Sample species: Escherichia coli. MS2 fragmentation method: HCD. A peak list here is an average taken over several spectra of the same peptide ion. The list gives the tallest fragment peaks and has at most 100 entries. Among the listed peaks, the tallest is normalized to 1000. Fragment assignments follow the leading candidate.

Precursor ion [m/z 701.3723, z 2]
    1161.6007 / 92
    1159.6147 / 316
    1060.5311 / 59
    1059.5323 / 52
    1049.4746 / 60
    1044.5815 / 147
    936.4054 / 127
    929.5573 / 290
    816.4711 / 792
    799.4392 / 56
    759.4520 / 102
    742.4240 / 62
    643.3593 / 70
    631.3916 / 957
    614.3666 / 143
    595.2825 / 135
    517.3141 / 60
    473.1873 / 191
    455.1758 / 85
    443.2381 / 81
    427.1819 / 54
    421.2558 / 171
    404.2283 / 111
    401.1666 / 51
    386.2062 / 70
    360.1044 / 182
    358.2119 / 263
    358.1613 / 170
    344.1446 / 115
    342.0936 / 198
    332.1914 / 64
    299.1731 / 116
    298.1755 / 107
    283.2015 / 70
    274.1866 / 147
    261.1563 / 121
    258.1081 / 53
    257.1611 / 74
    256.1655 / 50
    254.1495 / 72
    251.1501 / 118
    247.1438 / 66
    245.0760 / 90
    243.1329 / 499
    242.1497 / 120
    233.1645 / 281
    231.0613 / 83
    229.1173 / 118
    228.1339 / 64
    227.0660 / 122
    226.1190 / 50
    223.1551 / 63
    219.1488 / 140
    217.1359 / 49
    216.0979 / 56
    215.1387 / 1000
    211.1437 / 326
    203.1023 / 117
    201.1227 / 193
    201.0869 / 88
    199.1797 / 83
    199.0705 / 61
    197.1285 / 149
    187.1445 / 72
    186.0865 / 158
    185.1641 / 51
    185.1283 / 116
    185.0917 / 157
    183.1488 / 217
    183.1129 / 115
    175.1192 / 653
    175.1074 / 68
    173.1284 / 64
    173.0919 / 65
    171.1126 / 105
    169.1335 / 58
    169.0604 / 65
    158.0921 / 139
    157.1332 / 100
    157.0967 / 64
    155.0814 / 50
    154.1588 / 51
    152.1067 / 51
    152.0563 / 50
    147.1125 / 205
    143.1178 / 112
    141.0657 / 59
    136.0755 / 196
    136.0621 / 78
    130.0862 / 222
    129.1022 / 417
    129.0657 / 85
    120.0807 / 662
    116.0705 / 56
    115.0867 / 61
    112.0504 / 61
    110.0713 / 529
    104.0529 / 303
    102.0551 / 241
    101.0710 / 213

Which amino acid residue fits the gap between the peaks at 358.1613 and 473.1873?
Measured gap 115.0260 versus residue mass 115.0269: a match to aspartate (D).

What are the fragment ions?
[(101.07, "imm. Q"), (102.06, "imm. E"), (120.08, "imm. F"), (143.12, "internal LG-CO"), (158.09, "y(1)-NH3"), (171.11, "internal LG"), (175.12, "y(1)"), (183.15, "internal PL-CO"), (186.09, "internal GQ"), (201.12, "internal DL-CO"), (211.14, "internal PL"), (215.14, "a(2)"), (219.15, "internal FV-CO"), (226.12, "internal QP"), (227.07, "internal ED-H2O"), (229.12, "internal DL"), (231.06, "internal DD"), (233.16, "internal LF-CO"), (243.13, "b(2)"), (245.08, "internal ED"), (247.14, "internal FV"), (257.16, "y(2)-NH3"), (261.16, "internal LF"), (274.19, "y(2)"), (299.17, "internal LGQ"), (342.09, "internal EDD-H2O"), (344.14, "internal DDL"), (358.16, "b(3)"), (358.21, "internal PLF"), (360.10, "internal EDD"), (401.17, "internal DDLG"), (404.23, "y(3)-NH3"), (421.26, "y(3)"), (455.18, "b(4)-H2O"), (473.19, "b(4)"), (517.31, "y(4)-NH3"), (614.37, "y(5)-NH3"), (631.39, "y(5)"), (742.42, "y(6)-NH3"), (759.45, "y(6)"), (799.44, "y(7)-NH3"), (816.47, "y(7)"), (929.56, "y(8)"), (1044.58, "y(9)"), (1159.61, "y(10)")]

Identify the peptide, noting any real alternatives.
LEDDLGQPLFVR
Confidence in the match: confident, 99%

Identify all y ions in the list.
y1, y2, y3, y5, y6, y7, y8, y9 and y10.